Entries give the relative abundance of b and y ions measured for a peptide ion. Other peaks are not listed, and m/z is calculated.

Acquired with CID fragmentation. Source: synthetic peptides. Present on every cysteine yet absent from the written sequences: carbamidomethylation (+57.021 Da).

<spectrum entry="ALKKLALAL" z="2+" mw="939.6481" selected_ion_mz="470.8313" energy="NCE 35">
<MZ>132.102 185.128 203.139 221.163 313.223 316.223 369.765 378.771 387.260 405.284 435.313 441.318 500.344 554.402 625.440 628.439 738.524 756.534 809.561 869.618</MZ>
<I>0.2 27.2 22.0 0.1 5.1 2.6 16.1 40.2 2.5 36.5 14.8 5.3 1.8 28.6 100.0 27.9 53.1 43.8 17.5 0.5</I>
<label>"y1" "b2" "y2" "b4²⁺" "b3" "y3" "b7²⁺" "y7²⁺" "y4" "b8²⁺" "y8²⁺" "b4" "y5" "b5" "b6" "y6" "b7" "y7" "b8" "y8"</label>
</spectrum>

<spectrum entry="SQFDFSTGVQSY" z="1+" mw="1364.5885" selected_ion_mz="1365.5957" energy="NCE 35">
<MZ>397.172 478.193 496.240 553.262 625.262 654.309 712.294 741.341 813.341 870.363 888.410 969.431 1003.437 1097.490 1150.505 1184.522 1278.564</MZ>
<I>2.4 6.6 1.0 3.0 11.8 24.2 6.8 28.5 15.4 17.7 18.6 100.0 6.9 50.3 17.7 67.7 0.5</I>
<label>"y3" "b4" "y4" "y5" "b5" "y6" "b6" "y7" "b7" "b8" "y8" "b9" "y9" "b10" "y10" "b11" "y11"</label>
</spectrum>

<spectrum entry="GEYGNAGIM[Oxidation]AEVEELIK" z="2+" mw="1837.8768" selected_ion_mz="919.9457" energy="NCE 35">
<MZ>260.197 350.135 373.281 407.156 502.324 521.199 539.278 592.236 595.820 624.331 631.366 649.258 659.850 716.871 730.435 745.382 762.342 826.914 859.477 891.435 909.377 930.514 980.414 1077.550 1109.457 1190.634 1208.525 1247.655 1318.692 1337.568 1432.735 1466.610 1489.757 1579.694 1652.820 1692.779</MZ>
<I>0.5 1.8 5.7 2.0 10.6 4.2 1.1 11.5 0.9 1.3 19.5 2.1 4.8 7.6 16.6 39.4 11.9 71.7 17.9 5.7 4.0 27.4 3.1 81.9 7.1 20.0 6.3 100.0 34.1 6.1 7.4 6.4 6.2 6.1 0.4 7.1</I>
<label>"y2" "b3" "y3" "b4" "y4" "b5" "y9²⁺" "b6" "y10²⁺" "y11²⁺" "y5" "b7" "y12²⁺" "y13²⁺" "y6" "y14²⁺" "b8" "y15²⁺" "y7" "y16²⁺" "b9" "y8" "b10" "y9" "b11" "y10" "b12" "y11" "y12" "b13" "y13" "b14" "y14" "b15" "y15" "b16"</label>
</spectrum>

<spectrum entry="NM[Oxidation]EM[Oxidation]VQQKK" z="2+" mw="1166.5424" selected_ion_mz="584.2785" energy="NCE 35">
<MZ>262.086 266.166 275.208 315.700 389.218 391.128 403.266 453.739 511.226 527.257 531.325 538.164 630.393 637.232 765.291 777.429 893.349 906.471 1021.444 1053.507</MZ>
<I>51.9 1.2 17.8 3.7 11.4 31.3 36.6 34.3 19.2 100.0 100.0 45.5 33.8 41.5 30.2 52.0 42.2 89.7 49.0 2.7</I>
<label>"b2" "y4²⁺" "y2" "y5²⁺" "y6²⁺" "b3" "y3" "y7²⁺" "b8²⁺" "y8²⁺" "y4" "b4" "y5" "b5" "b6" "y6" "b7" "y7" "b8" "y8"</label>
</spectrum>

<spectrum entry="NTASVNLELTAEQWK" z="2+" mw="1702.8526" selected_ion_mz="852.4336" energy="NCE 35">
<MZ>287.135 333.192 374.167 438.235 461.251 473.235 559.298 587.278 590.293 616.320 661.330 665.854 700.362 709.370 744.888 762.378 795.412 829.405 875.462 942.489 1004.505 1043.537 1114.574 1117.589 1231.632 1243.616 1330.700 1371.675 1417.732 1488.769 1557.754</MZ>
<I>2.4 13.0 6.0 3.4 24.6 7.7 0.8 5.1 65.4 2.5 74.3 10.2 21.8 6.5 27.9 79.3 12.6 19.5 57.9 21.9 85.4 27.4 14.4 40.9 100.0 25.0 18.3 24.6 50.8 17.4 21.5</I>
<label>"b3" "y2" "b4" "y7²⁺" "y3" "b5" "y9²⁺" "b6" "y4" "y10²⁺" "y5" "y11²⁺" "b7" "y12²⁺" "y13²⁺" "y6" "y14²⁺" "b8" "y7" "b9" "y8" "b10" "b11" "y9" "y10" "b12" "y11" "b13" "y12" "y13" "b14"</label>
</spectrum>

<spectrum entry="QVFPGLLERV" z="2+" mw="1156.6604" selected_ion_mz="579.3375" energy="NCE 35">
<MZ>228.134 274.187 315.203 375.203 392.240 403.230 465.774 472.255 515.308 516.314 520.798 529.277 629.398 642.361 686.420 755.445 783.472 884.488 930.541 1029.609 1040.589</MZ>
<I>12.7 5.2 0.3 22.0 100.0 16.2 40.9 1.2 1.3 51.8 14.8 4.4 4.6 3.0 8.7 1.5 70.4 1.4 35.5 0.4 1.3</I>
<label>"b2" "y2" "y5²⁺" "b3" "y7²⁺" "y3" "y8²⁺" "b4" "y9²⁺" "y4" "b9²⁺" "b5" "y5" "b6" "y6" "b7" "y7" "b8" "y8" "y9" "b9"</label>
</spectrum>